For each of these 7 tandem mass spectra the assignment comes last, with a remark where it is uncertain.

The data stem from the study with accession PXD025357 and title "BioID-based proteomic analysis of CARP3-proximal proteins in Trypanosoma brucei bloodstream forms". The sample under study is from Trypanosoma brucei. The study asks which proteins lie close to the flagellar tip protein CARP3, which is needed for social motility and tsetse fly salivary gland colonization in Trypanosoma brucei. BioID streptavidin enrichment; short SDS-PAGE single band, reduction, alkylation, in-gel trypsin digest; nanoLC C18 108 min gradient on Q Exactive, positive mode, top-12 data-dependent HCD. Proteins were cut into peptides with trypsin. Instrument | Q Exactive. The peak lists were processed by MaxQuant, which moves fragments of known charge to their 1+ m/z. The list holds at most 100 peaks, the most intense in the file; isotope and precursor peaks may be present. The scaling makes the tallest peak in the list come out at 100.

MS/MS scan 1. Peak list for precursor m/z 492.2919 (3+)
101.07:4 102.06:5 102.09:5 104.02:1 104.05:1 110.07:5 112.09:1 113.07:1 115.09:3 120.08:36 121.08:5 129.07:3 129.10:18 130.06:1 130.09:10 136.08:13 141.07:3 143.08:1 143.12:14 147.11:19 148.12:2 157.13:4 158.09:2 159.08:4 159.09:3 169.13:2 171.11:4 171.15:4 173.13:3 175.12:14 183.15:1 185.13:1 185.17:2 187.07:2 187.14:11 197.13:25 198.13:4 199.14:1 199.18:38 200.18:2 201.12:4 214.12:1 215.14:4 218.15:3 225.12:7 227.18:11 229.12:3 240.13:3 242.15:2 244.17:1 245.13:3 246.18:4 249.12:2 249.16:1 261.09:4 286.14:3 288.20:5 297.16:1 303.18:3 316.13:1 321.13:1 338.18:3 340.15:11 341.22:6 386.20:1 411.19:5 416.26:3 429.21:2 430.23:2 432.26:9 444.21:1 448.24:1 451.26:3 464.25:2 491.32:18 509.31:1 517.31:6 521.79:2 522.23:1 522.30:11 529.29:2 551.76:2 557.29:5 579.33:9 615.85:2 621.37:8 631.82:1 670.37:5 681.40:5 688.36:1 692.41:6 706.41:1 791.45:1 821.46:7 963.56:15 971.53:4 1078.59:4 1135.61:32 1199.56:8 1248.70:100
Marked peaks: 1248.70 [y11], 199.18 [a2], 120.08 [F immonium], 1135.61 [y10], 963.56 [y8], 143.12 [IG-CO internal], 175.12 [y1], 227.18 [b2], 579.33 [y5], 432.26 [y4], 821.46 [y7], 692.41 [y6], 102.06 [E immonium], 681.40 [y12^2], 121.08 [F immonium+i], 171.11 [IG internal], 201.12 [IS internal], 1078.59 [y9], 173.13 [IS-CO internal], 286.14 [IGD internal], 245.13 [y2-NH3], 615.85 [y11-H2O^2], 158.09 [y1-NH3], 200.18 [a2+i], 112.09 [R-NH3 immonium], 444.21 [GDK[Methyl]E internal]
Peptide candidates:
  LIIGDK[Methyl]EIFGISR, probability 0.75
  LIIGD[Methyl]KEIFGISR, probability 0.10
  LIIGDKE[Methyl]IFGISR, probability 0.05
Localization is not certain.

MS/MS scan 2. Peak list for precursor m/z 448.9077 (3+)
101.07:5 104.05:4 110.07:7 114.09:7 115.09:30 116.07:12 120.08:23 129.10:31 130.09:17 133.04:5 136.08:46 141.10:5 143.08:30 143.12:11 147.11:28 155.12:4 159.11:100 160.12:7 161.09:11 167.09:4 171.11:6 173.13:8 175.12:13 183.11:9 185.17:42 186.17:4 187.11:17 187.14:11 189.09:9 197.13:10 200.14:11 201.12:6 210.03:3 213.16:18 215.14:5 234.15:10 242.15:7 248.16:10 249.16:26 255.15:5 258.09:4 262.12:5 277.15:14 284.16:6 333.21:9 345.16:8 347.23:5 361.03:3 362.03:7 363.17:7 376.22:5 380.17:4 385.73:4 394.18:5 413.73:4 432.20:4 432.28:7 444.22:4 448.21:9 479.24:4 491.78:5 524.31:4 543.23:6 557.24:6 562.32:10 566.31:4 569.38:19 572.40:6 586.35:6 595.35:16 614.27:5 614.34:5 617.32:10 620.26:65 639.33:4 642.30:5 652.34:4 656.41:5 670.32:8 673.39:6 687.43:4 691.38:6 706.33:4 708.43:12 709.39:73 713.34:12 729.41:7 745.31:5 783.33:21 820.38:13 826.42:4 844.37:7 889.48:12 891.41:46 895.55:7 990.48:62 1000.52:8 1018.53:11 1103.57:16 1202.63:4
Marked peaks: 990.48 [y8], 136.08 [Y immonium], 891.41 [y7], 129.10 [y1-H2O], 115.09 [a2], 143.08 [b2], 147.11 [y1], 130.09 [y1-NH3], 1103.57 [y9], 820.38 [y6], 345.16 [y5-NH3^2], 242.15 [b3], 110.07 [H immonium], 543.23 [ANH[Carbamidomethyl]Y internal], 380.17 [ANH[Carbamidomethyl] internal], 104.05 [M immonium], 479.24 [VANH[Carbamidomethyl] internal], 706.33 [y5], 1202.63 [y10]
Peptide candidates:
  AAVIVANH[Carbamidomethyl]YAMK, probability 0.60
  AAVIVANHYAM[Carbamidomethyl]K, probability 0.15
Localization is not certain.

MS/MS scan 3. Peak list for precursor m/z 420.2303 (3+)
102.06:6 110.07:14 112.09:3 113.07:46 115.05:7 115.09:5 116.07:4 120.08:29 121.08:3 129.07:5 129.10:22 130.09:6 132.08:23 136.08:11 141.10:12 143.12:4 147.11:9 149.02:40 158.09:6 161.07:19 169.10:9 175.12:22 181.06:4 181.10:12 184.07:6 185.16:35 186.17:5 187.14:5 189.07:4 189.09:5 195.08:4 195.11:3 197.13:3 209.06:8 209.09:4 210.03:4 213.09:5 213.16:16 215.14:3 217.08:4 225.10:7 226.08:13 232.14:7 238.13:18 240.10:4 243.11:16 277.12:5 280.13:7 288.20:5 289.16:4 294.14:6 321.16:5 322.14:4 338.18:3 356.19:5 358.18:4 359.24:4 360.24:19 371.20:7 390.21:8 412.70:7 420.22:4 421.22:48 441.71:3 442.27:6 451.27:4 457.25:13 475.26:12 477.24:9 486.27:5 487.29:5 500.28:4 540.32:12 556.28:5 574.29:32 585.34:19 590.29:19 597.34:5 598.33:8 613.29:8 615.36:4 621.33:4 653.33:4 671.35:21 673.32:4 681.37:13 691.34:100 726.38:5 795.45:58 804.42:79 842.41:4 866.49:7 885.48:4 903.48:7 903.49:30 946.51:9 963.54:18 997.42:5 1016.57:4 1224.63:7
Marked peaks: 691.34 [y6], 804.42 [y7], 903.49 [y8], 175.12 [y1], 590.29 [y5], 360.24 [y3], 238.13 [y4^2], 243.11 [b2], 226.08 [b2-NH3], 475.26 [y4], 225.10 [b2-H2O], 232.14 [y2], 158.09 [y1-NH3], 356.19 [b3], 885.48 [y8-H2O], 1016.57 [y9], 500.28 [y9-NH3^2], 673.32 [y6-H2O], 338.18 [b3-H2O], 112.09 [R-NH3 immonium]
Peptide candidates:
  NQIVITN[Deamidated]DKGR, probability 0.99
Mods: deamidation on N7
Calculated mass: 1257.6677 Da
Bond coverage: 9 of 10

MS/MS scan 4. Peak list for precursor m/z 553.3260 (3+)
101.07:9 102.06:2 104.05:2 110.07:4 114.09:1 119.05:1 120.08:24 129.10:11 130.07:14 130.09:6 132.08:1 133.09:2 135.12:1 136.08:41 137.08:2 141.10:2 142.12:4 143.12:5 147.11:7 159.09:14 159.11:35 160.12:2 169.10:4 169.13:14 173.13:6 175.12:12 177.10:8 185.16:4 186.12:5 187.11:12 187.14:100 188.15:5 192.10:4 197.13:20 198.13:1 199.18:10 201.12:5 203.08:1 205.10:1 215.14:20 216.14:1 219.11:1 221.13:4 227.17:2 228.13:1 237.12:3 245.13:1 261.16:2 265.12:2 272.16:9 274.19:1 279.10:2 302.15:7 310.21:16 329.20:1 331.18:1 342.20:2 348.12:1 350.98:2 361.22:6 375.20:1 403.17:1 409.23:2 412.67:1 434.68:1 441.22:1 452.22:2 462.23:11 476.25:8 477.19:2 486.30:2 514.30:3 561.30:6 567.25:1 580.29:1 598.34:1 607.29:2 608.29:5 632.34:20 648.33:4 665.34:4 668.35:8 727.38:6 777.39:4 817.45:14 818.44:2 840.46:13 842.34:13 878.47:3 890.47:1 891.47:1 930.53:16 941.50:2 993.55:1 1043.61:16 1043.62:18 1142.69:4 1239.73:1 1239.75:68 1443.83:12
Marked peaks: 187.14 [a2], 1239.75 [y13], 120.08 [F immonium], 197.13 [b2-H2O], 215.14 [b2], 632.34 [y8], 1043.62 [y11], 930.53 [y10], 310.21 [PVL internal], 817.45 [y9], 1443.83 [y15], 187.11 [y2-NH3], 462.23 [y6], 129.10 [y1-H2O], 199.18 [LI-CO internal], 272.16 [b3], 177.10 [GF-CO internal], 147.11 [y1], 302.15 [GFP internal], 130.09 [y1-NH3], 561.30 [y7], 188.15 [a2+i], 186.12 [y2-H2O], 1142.69 [y12], 409.23 [y9^2], 227.17 [LI internal], 261.16 [y3], 205.10 [GF internal], 375.20 [y5], 216.14 [b2+i], 198.13 [b2-H2O+i], 245.13 [FP internal]
Peptide candidates:
  TIGFPVLIK[Carbamidomethyl]AVSGGGGK, probability 0.90
Mods: carbamidomethylation on K9
Calculated mass: 1656.9563 Da
Bond coverage: 13 of 16

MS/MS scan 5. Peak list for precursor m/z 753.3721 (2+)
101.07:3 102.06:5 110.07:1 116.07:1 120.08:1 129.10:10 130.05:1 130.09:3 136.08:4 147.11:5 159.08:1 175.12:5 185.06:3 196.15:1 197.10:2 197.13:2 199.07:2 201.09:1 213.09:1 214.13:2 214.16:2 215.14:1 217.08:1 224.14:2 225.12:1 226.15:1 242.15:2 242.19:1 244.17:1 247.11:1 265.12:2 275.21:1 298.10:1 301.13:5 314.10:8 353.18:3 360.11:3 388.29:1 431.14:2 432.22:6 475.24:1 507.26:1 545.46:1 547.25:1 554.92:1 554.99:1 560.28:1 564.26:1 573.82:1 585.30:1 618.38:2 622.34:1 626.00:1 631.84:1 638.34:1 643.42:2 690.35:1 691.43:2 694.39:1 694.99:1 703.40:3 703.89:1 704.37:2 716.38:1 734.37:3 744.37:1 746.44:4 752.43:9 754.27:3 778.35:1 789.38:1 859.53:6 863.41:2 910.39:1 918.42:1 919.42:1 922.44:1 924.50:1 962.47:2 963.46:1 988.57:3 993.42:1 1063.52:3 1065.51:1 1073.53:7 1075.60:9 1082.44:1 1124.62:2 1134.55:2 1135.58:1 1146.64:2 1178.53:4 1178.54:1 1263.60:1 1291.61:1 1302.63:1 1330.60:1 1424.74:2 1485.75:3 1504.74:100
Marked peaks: 129.10 [y1-H2O], 1075.60 [y9], 859.53 [y7], 147.11 [y1], 102.06 [E immonium], 746.44 [y6], 101.07 [Q immonium], 360.11 [b3], 130.09 [y1-NH3], 988.57 [y8], 618.38 [y5], 1146.64 [y10], 431.14 [b4], 744.37 [prec-H2O^2], 388.29 [y3], 275.21 [y2], 573.82 [y10^2], 638.34 [y11^2]
Peptide candidates:
  [Formyl]-DSEASEIQTELKK, probability 0.50
  DS[Formyl]EASEIQTELKK, probability 0.25
Localization is not certain.

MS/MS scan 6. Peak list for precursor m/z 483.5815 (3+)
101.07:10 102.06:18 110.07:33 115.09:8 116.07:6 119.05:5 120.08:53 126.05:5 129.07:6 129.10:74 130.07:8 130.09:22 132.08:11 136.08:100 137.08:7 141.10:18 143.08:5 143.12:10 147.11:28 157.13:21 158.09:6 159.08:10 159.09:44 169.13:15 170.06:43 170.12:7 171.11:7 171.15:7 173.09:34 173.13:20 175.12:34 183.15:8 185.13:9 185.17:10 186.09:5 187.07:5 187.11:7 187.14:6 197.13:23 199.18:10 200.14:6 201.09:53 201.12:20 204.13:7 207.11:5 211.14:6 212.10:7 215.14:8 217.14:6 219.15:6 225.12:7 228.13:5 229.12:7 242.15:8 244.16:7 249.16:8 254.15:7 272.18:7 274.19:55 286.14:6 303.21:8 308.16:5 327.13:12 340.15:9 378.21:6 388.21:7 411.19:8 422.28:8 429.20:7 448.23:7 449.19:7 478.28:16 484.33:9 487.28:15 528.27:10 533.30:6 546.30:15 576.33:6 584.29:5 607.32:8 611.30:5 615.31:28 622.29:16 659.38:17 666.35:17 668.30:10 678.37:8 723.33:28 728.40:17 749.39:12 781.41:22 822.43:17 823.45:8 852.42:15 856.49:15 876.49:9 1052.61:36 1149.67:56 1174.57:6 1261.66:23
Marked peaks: 129.10 [y1-H2O], 147.11 [y1], 723.33 [y6], 130.09 [y1-NH3], 201.12 [y2-NH3], 102.06 [a1], 622.29 [y5], 546.30 [y10^2], 528.27 [b5], 340.15 [b3-H2O], 411.19 [b4-H2O], 215.14 [a2], 448.23 [y4], 429.20 [b4], 225.12 [b2-H2O], 200.14 [y2-H2O]
Peptide candidates:
  ELDAVVVTC[Propionamide]ETAK, probability 0.40

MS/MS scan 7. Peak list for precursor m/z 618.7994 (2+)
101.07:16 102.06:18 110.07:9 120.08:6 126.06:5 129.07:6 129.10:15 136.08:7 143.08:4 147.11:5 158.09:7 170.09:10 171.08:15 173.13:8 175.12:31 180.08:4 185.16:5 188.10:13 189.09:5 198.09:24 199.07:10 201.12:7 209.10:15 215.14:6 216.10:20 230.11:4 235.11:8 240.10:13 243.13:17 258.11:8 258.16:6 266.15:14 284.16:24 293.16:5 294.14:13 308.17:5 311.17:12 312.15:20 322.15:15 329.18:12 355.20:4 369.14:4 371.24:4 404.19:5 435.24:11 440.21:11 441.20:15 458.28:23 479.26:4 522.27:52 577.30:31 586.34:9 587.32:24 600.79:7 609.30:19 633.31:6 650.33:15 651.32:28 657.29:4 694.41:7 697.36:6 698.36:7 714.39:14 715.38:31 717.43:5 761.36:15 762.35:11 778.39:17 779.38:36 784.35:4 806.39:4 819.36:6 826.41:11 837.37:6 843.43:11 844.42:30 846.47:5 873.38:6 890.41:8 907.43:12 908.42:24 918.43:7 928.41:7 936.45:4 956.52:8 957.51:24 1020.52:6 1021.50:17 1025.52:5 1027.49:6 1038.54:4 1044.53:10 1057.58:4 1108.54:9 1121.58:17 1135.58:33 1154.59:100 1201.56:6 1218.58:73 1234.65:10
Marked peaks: 522.27 [y4], 779.38 [y6], 715.38 [y6-CH4SO], 175.12 [y1], 844.42 [y7-CH4SO], 651.32 [y5], 908.42 [y7], 198.09 [b2-H2O], 957.51 [y8-CH4SO], 587.32 [y5-CH4SO], 458.28 [y4-CH4SO], 216.10 [b2], 312.15 [b3-NH3], 102.06 [E immonium], 1021.50 [y8], 101.07 [a1], 322.15 [y2], 761.36 [y6-H2O], 441.20 [b4-NH3], 188.10 [a2], 311.17 [b3-H2O], 329.18 [b3], 435.24 [y3], 440.21 [b4-H2O], 762.35 [y6-NH3], 199.07 [b2-NH3], 1044.53 [y9-CH4SO], 1108.54 [y9], 890.41 [y7-H2O], 158.09 [y1-NH3], 633.31 [y5-H2O], 258.16 [y2-CH4SO], 371.24 [y3-CH4SO], 784.35 [b7-H2O]
Peptide candidates:
  QSLEQQ[Deamidated]SLM[Oxidation]R, probability 0.55
  QSLEQ[Deamidated]QSLM[Oxidation]R, probability 0.45
Localization is not certain.